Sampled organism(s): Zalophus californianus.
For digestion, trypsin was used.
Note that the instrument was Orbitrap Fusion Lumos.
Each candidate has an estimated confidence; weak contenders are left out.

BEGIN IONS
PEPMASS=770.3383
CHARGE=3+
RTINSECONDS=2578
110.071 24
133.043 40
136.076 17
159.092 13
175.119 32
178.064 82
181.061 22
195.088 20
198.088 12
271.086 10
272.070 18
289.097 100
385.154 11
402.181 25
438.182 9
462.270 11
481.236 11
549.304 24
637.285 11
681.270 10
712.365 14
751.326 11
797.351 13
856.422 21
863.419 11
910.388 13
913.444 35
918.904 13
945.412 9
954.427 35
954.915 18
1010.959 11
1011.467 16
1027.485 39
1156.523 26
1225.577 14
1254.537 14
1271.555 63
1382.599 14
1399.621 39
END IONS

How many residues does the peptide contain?
Peptide length = 21 residues.

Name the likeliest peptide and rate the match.
C(cam)QIAGWGHQDENGSGYSSSLR (99%)

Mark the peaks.
| m/z | ion |
|---|---|
| 289.097 | b(2) |
| 1271.555 | y(12) |
| 133.043 | a(1) |
| 1399.621 | y(13) |
| 1027.485 | y(10) |
| 913.444 | y(9) |
| 954.427 | y(18)^2+ |
| 175.119 | y(1) |
| 1156.523 | y(11) |
| 402.181 | b(3) |
| 549.304 | y(5) |
| 110.071 | immonium H |
| 856.422 | y(8) |
| 195.088 | int GH |
| 272.070 | b(2)-NH3 |
| 136.076 | immonium Y |
| 1011.467 | y(19)^2+ M+1 |
| 712.365 | y(6) |
| 1382.599 | y(13)-NH3 |
| 1254.537 | y(12)-NH3 |
| 159.092 | immonium W |
| 918.904 | y(17)^2+ |
| 797.351 | y(15)^2+ |
| 385.154 | b(3)-NH3 |
| 462.270 | y(4) |
| 1010.959 | y(19)^2+ |
| 271.086 | b(2)-H2O |
| 945.412 | y(18)-H2O^2+ |